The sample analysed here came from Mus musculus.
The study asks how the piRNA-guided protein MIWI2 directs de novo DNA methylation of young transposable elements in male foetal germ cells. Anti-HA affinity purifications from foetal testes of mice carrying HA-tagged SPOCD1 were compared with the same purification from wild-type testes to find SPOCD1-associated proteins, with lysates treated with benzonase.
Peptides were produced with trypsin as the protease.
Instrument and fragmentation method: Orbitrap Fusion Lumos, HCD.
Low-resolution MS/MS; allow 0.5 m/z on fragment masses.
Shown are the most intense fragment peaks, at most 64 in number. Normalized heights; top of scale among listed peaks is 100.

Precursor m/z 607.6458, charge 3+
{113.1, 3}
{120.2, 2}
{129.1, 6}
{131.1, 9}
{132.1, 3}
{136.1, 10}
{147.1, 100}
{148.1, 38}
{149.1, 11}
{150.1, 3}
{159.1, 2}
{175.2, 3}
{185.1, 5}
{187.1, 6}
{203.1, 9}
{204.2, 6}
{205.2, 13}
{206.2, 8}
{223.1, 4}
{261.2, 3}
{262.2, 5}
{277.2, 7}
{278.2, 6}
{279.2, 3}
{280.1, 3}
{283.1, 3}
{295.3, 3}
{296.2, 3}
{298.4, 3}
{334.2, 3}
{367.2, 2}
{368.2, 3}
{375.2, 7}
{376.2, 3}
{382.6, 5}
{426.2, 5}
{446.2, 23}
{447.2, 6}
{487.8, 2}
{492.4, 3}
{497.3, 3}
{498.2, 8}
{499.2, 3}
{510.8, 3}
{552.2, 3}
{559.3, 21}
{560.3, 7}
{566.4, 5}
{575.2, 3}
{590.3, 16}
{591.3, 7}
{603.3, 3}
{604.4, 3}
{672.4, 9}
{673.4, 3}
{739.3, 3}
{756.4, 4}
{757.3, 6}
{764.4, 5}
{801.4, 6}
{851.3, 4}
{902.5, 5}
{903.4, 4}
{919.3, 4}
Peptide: GDRYYTYTELLAISR
Certainty: 99%
Modified residues: none
Molecular formula: C82H125N21O26
Precursor error: +2.8 ppm
Share of listed intensity explained: 26%
Backbone bonds with an ion: 9 of 14
Taxon: Mus musculus
Measured neutral mass: 1819.916 Da
Assignments: 175.2 [y1+ +R], 262.2 [y2+ +S], 375.2 [y3+ +I], 446.2 [y4+ +A], 559.3 [y5+ +L], 672.4 [y6+ +L], 801.4 [y7+ +E], 902.5 [y8+ +T], 756.4 [b6+], 919.3 [b7+ +Y], 510.8 [b8++ +T], 739.3 [b6-NH3+], 136.1 [imm. Y], 447.2 [y4+ iso1], 560.3 [y5+ iso1], 673.4 [y6+ iso1], 903.4 [y8+ iso1]